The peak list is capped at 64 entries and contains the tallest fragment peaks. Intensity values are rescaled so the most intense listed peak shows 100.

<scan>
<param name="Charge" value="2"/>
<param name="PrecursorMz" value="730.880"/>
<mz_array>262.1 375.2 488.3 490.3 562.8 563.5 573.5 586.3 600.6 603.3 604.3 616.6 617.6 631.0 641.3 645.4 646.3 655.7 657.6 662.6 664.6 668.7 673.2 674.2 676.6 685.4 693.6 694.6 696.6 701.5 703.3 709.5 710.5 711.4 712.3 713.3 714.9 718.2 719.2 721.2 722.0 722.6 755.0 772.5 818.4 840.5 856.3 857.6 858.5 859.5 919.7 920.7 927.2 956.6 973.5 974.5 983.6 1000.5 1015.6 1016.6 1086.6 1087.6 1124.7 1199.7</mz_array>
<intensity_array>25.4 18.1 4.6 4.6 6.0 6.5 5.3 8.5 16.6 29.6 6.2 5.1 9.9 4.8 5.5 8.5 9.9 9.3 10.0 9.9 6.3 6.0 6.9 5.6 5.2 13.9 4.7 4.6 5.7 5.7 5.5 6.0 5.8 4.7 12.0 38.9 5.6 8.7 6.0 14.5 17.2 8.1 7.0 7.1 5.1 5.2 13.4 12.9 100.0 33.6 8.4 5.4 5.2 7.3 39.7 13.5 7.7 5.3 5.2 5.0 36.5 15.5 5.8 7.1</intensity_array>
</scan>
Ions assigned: [(646.3, "y5"), (858.5, "y7 +PD"), (973.5, "y8 +D"), (1086.6, "y9 +L"), (1199.7, "y10 +I"), (600.6, "y10++"), (657.6, "y11++ +N"), (262.1, "b2 +FN"), (375.2, "b3 +I"), (488.3, "b4 +L"), (603.3, "b5 +D"), (840.5, "y7-H2O"), (586.3, "b5-NH3"), (722.0, "precursor-H2O++"), (604.3, "b5 isotope"), (859.5, "y7 isotope"), (974.5, "y8 isotope"), (1087.6, "y9 isotope")]
Likeliest peptide: FNILDPDLEKEK (99%)
Modified residues: none | Chemical formula: C66H105N15O22 | Monoisotopic mass: 1459.7559 Da | Matched intensity: 53% | Cleavages seen: 6 of 11 | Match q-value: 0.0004 | Species: Chlamydomonas reinhardtii | Residues whose order the peaks leave open: P6-D7, L8-K12

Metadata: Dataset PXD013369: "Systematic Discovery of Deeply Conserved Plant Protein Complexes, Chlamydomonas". The sample material stems from Chlamydomonas reinhardtii. The sample: run type: fraction series; strain: UTEX 2337 (cell wall-less); material: whole cells; extract: nuclear extract (CelLytic PN kit); method: size exclusion fractionation (BioSep-SEC-s4000), Orbitrap Fusion; fraction: 34. The protein sample was treated with trypsin for digestion. Fragment tolerance: 0.5 m/z.